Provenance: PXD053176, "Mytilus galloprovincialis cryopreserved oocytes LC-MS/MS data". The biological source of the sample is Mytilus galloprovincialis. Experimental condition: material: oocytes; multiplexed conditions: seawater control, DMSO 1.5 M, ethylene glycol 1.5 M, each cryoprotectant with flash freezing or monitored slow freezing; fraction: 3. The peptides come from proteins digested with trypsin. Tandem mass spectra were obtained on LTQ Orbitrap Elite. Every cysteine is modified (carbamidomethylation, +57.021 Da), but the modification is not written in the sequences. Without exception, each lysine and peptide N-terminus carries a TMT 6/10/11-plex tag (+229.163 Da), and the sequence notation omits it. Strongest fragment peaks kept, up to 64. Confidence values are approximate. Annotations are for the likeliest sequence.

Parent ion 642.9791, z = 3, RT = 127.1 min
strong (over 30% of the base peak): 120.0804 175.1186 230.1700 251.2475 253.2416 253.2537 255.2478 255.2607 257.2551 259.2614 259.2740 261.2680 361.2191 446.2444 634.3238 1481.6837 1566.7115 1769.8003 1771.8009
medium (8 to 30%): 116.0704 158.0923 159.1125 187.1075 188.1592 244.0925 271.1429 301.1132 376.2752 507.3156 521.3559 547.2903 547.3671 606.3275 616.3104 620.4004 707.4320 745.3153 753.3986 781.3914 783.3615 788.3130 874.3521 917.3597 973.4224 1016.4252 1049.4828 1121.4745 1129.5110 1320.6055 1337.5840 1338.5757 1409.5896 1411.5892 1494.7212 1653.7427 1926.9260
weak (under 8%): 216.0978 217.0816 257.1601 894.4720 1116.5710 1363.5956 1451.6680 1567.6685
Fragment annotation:
  175.1186 y1
  361.2191 y3
  783.3615 y7
  1481.6837 y13
  446.2444 b2
  547.2903 b3
  634.3238 b4
  781.3914 b5
  894.4720 b6
  1566.7115 b12
  1653.7427 b13
  158.0923 y1-NH3
  257.1601 y2-NH3
  917.3597 y8-NH3
  1016.4252 y9-NH3
  1129.5110 y10-NH3
  616.3104 b4-H2O
  606.3275 a4
  753.3986 a5
  1926.9260 precursor
  120.0804 immonium F
  230.1700 whole tag
First choice: TDTSFIVESYGDSVR + a sodium ion in place of a proton (+21.982 Da) (site open) (0.90)